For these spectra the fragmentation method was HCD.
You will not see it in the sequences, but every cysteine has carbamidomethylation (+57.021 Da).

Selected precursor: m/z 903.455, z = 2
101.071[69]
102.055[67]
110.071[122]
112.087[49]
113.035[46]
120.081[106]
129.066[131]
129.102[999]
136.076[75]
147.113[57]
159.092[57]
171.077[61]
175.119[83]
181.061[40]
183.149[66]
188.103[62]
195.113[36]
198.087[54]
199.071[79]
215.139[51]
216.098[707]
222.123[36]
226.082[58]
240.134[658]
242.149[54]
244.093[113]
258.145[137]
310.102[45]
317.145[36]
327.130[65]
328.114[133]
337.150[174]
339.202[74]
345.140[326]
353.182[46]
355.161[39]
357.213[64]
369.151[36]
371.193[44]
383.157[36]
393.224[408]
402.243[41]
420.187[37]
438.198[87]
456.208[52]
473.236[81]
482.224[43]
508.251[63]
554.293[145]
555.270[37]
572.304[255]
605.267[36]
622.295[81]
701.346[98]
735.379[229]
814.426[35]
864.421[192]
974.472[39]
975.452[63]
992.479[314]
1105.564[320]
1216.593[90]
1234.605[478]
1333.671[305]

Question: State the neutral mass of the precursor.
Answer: 1804.895 Da, the result of (m/z minus 1.00728) times 2.

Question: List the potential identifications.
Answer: TNEKVELQELNDRFA, probability 99%

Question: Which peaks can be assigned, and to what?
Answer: 101.07 -> imm. Q; 102.06 -> imm. E; 112.09 -> imm. R-NH3; 120.08 -> imm. F; 188.10 -> a2; 198.09 -> b2-H2O; 199.07 -> b2-NH3; 216.10 -> b2; 226.08 -> internal-NE-H2O; 240.13 -> internal-EK-H2O; 242.15 -> internal-LQ; 244.09 -> internal-NE; 258.15 -> internal-EK; 317.15 -> a3; 327.13 -> b3-H2O; 328.11 -> b3-NH3; 339.20 -> internal-EKV-H2O; 345.14 -> b3; 353.18 -> internal-ELQ-H2O; 357.21 -> internal-EKV; 371.19 -> internal-ELQ; 393.22 -> y3; 456.21 -> b4-NH3; 473.24 -> b4; 508.25 -> y4; 554.29 -> b5-H2O; 572.30 -> b5; 605.27 -> y5-NH3; 622.30 -> y5; 701.35 -> b6; 735.38 -> y6; 814.43 -> b7; 864.42 -> y7; 974.47 -> y8-H2O; 975.45 -> y8-NH3; 992.48 -> y8; 1105.56 -> y9; 1216.59 -> y10-H2O; 1234.61 -> y10; 1333.67 -> y11

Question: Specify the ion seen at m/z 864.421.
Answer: The identity of the m/z 864.421 peak is y7: the last 7 residues (ELNDRFA), charge 1+.

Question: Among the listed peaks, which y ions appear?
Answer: y3, y4, y5, y6, y7, y8, y9, y10 and y11.

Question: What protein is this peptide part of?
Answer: Vimentin (VIM, P08670), residues 101 to 115; the same sequence is also encoded elsewhere (other genes: 1).